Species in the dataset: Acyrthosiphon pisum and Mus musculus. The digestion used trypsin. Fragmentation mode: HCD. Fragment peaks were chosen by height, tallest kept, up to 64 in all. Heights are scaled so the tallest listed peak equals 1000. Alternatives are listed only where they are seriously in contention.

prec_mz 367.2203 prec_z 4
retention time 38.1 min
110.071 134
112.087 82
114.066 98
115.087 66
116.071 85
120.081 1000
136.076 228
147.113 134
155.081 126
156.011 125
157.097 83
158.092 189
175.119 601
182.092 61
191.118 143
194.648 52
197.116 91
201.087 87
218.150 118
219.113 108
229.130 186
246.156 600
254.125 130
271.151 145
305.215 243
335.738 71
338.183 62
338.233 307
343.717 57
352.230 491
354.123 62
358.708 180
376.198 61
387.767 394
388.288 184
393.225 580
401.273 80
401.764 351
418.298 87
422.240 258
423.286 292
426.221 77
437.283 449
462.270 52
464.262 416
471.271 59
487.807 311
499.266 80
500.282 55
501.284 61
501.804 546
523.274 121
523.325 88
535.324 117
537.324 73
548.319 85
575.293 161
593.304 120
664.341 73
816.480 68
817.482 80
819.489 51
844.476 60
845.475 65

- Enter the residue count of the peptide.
  10 residues long.

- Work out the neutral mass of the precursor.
  Using (m/z − 1.00728) × 4, the mass is 1464.852 Da.

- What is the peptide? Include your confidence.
  NRK[TMTpro]VAEAFAR
Reliability: high
Other candidates: none found

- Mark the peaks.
  112.087 imm R-NH3, 120.081 imm F, 158.092 y1-NH3, 175.119 y1, 191.118 int. AF-CO, 197.116 y3++, 201.087 int. AE, 219.113 int. AF, 229.130 y2-NH3, 246.156 y2, 254.125 b2-NH3, 271.151 b2, 305.215 tag ion, 343.717 b3-NH3++, 352.230 b3++, 376.198 y3-NH3, 393.225 y3, 401.764 b4++, 437.283 b5++, 464.262 y4, 501.804 b6++, 537.324 b7++, 575.293 y5-H2O, 593.304 y5, 664.341 y6

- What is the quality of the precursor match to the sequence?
  m/z (calc) = 367.2194; error = +2.4 ppm.